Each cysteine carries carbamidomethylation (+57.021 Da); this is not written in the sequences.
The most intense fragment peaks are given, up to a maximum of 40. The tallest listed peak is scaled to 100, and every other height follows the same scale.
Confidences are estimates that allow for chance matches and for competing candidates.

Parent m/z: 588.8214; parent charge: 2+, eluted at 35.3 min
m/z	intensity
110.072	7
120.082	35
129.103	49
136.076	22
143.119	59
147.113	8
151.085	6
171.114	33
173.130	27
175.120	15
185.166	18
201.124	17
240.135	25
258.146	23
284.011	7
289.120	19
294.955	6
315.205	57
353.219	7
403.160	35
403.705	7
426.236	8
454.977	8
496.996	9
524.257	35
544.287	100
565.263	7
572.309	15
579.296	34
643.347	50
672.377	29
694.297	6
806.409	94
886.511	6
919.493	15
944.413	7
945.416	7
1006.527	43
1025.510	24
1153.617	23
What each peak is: 147.11: y1 +K, 315.21: y3 +PA, 572.31: y5 +EQ, 643.35: y6 +A, 806.41: y7 +Y, 403.71: y7^2, 919.49: y8 +L, 1006.53: y9 +S, 171.11: b2 +GI, 258.15: b3 +S, 129.10: y1-H2O, 201.12: y2-NH3, 426.24: y4-NH3, 240.14: b3-H2O, 353.22: b4-H2O, 143.12: a2, 136.08: immonium Y
ID: GISLYAEQPAK, 99%
Modified residues: none | Formula: C53H85N13O17 | Precursor mass error: +8.2 ppm | Protein: Mitochondrial intermediate peptidase (MIPEP, Q99797) | Neutral mass: 1175.628 Da | Stretches of unproven order: G1-I2, E7-Q8, P9-A10

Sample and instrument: Source organism: Homo sapiens. Fragmentation: HCD.